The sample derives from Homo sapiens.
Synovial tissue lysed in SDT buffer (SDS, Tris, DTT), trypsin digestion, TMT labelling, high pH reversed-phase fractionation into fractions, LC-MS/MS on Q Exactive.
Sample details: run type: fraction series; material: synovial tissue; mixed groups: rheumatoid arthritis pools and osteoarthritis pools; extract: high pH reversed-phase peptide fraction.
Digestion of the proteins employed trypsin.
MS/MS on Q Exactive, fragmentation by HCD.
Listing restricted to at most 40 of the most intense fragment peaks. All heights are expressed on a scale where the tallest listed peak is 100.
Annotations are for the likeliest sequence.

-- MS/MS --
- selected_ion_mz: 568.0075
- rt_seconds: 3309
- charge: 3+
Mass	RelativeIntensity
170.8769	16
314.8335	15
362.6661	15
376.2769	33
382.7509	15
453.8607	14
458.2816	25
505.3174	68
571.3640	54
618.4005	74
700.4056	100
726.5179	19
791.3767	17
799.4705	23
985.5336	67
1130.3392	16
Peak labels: y1 +K[TMT6plex] (376.2769), y2 +E (505.3174), y3 +L (618.4005), b2 +[TMT6plex]-DL (458.2816), b3 +L (571.3640), b4 +E (700.4056), b5 +V (799.4705), b7 +AD (985.5336)
Ranking:
1. [TMT6plex]-DLLEVADVLEK[TMT6plex] (0.99)
Modified residues: a TMT 6/10/11-plex tag on the N-terminus and a TMT 6/10/11-plex tag on K11 | Molecular formula: C71[13C]8H134N14[15N]2O24 | Precursor mass error: +2.4 ppm | Backbone bonds with an ion: 8 of 10 | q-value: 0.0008 | Precursor neutral mass: 1701.001 Da